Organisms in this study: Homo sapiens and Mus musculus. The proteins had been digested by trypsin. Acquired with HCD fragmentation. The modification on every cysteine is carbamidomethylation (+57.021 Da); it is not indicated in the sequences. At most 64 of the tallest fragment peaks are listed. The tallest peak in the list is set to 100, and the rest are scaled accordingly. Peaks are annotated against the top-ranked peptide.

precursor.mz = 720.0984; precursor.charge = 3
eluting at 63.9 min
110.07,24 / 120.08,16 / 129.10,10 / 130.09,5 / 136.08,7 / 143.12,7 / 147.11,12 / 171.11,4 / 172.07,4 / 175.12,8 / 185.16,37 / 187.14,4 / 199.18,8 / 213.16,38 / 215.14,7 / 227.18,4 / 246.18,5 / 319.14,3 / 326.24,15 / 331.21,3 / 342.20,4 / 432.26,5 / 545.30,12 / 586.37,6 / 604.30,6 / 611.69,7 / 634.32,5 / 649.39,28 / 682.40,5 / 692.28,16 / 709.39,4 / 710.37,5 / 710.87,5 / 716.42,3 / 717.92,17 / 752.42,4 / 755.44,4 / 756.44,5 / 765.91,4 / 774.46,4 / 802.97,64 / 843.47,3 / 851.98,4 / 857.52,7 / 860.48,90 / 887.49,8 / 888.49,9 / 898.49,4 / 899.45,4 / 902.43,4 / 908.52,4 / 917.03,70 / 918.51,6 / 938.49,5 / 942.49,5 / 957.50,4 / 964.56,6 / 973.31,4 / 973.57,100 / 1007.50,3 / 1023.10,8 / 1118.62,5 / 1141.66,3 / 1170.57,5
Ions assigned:
H immonium	110.07
internal-GI-CO	143.12
internal-GI	171.11
y1	175.12
a2	185.16
internal-TL-CO	187.14
internal-LL-CO	199.18
b2	213.16
internal-TL	215.14
internal-LL	227.18
b3	326.24
internal-LLD	342.20
y5	586.37
y17+++	611.69
y12++	649.39
y19+++	682.40
y13-NH3++	709.39
y13++	717.92
y14++	774.46
y15++	802.97
y16-NH3++	851.98
y8	857.52
y16++	860.48
y17-NH3++	908.52
y17++	917.03
y18-H2O++	964.56
y18++	973.57
y19++	1023.10
y11	1141.66
Best hit: LVLLDGIHRVNAGTLAVLQR [0.99]
PTMs: none
Molecular formula: C96H168N30O26
Precursor mass error: -0.6 ppm
Matched intensity: 74%
Bond coverage: 12 of 19
Residues the ladder does not order: V10-A12, G13-L15, A16-Q19